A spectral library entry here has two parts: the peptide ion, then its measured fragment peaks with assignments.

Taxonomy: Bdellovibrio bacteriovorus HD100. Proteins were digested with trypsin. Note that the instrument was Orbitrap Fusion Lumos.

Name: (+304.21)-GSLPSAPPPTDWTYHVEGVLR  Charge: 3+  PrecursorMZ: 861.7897
167.081 (10)
175.119 (6) [y1]
226.812 (4)
226.827 (12)
230.170 (2)
238.118 (6)
314.135 (4) [int. PTD]
330.207 (4)
362.235 (6) [b1]
364.716 (16)
373.722 (4)
400.235 (11)
405.234 (6) [y7++]
409.239 (2)
411.188 (13) [int. PPTD]
431.257 (3) [b2-H2O]
444.293 (15) [y4]
449.268 (25) [b2]
451.321 (2)
457.766 (5)
486.765 (2) [y8++]
508.239 (15) [int. PPPTD]
534.357 (13) [a3]
544.341 (7) [b3-H2O]
561.351 (4)
562.352 (100) [b3]
573.335 (10) [y5]
630.328 (3) [y10++]
659.404 (4) [b4]
664.364 (2)
672.403 (13) [y6]
728.426 (29) [b5-H2O]
746.436 (48) [b5]
771.467 (7)
786.893 (15) [y13++]
787.393 (17) [y13++ M+1]
789.478 (24) [a6]
799.464 (23) [b6-H2O]
809.461 (20) [y7]
817.473 (81) [b6]
835.419 (57) [y14++]
835.921 (76) [y14++ M+1]
883.946 (28) [y15++]
884.447 (39) [y15++ M+1]
901.380 (2)
972.530 (15) [y8]
1073.571 (16) [y9]
1212.150 (2)
1259.652 (20) [y10]
1374.684 (6) [y11]
1375.683 (6) [y11 M+1]
1475.732 (6) [y12]
1476.735 (7) [y12 M+1]
1528.743 (3)
1554.776 (3) [y13-H2O]
1555.781 (3) [y13-H2O M+1]
1572.776 (30) [y13]
1573.782 (35) [y13 M+1]
1651.818 (2) [y14-H2O]
1652.819 (4) [y14-NH3]
1669.829 (27) [y14]
1670.833 (35) [y14 M+1]
1766.886 (7) [y15]
1767.888 (10) [y15 M+1]
ID confidence: 0.99

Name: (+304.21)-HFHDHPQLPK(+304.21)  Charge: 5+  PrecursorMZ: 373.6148
110.071 (16) [imm. H]
115.087 (11)
120.080 (5) [imm. F]
198.124 (7) [int. PQ-CO]
207.644 (7)
221.640 (5) [b1++]
226.118 (12) [int. PQ]
226.818 (41)
230.170 (5)
252.619 (6)
253.093 (7) [int. HD]
274.689 (13) [y2++]
287.007 (6)
302.059 (6)
305.215 (27) [tag ion]
349.707 (7)
356.070 (30)
358.069 (12)
364.860 (61)
388.288 (20)
392.539 (48)
401.870 (34) [b7+++]
421.217 (34) [b4++]
442.273 (24) [b1]
451.320 (63) [y1]
475.749 (59)
489.746 (100) [b5++]
538.273 (8) [b6++]
546.787 (5)
547.285 (5)
548.373 (18) [y2]
588.305 (10)
589.341 (7) [b2]
602.301 (20) [b7++]
631.878 (3)
651.303 (3)
697.373 (3)
702.921 (3)
726.401 (3) [b3]
745.321 (4)
841.428 (17) [b4]
1156.132 (3)
1310.217 (3)
1454.346 (3)
1509.257 (3)
ID confidence: 0.99

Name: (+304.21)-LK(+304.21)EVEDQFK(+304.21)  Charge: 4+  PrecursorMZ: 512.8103
120.081 (26) [imm. F]
201.123 (3) [int. EV-CO]
209.056 (2)
226.822 (21)
227.066 (6)
229.118 (2) [int. EV]
230.170 (7)
231.112 (7)
244.093 (7) [int. DQ]
276.215 (3)
299.696 (3) [y2++]
305.214 (16) [tag ion]
310.475 (9)
346.137 (2)
348.257 (3)
354.723 (3)
371.862 (2)
372.193 (2)
376.252 (8)
388.287 (10)
399.725 (3)
418.298 (9) [b1]
425.804 (28) [b2++]
445.274 (7)
451.320 (89) [y1]
463.284 (22)
476.327 (11)
489.823 (10)
490.325 (100) [b3++]
525.861 (8)
532.343 (4)
534.357 (4) [int. K(+304.21)E-CO]
539.859 (45) [b4++]
552.369 (7)
562.351 (15) [int. K(+304.21)E]
590.385 (7)
598.388 (30) [y2]
603.878 (4)
604.381 (20) [b5++]
619.372 (2)
633.388 (3)
661.396 (3)
661.894 (25) [b6++]
670.406 (8)
708.410 (2)
709.421 (8) [y3-NH3]
711.934 (3)
716.919 (3) [b7-H2O++]
725.921 (11) [b7++]
745.303 (2)
797.457 (2)
798.456 (2)
818.506 (2)
820.513 (2)
821.518 (2)
822.520 (2)
824.441 (2) [y4-NH3]
824.527 (2)
827.491 (3)
841.470 (2) [y4]
889.584 (2)
919.575 (2)
1163.648 (2)
1189.898 (2)
ID confidence: 0.95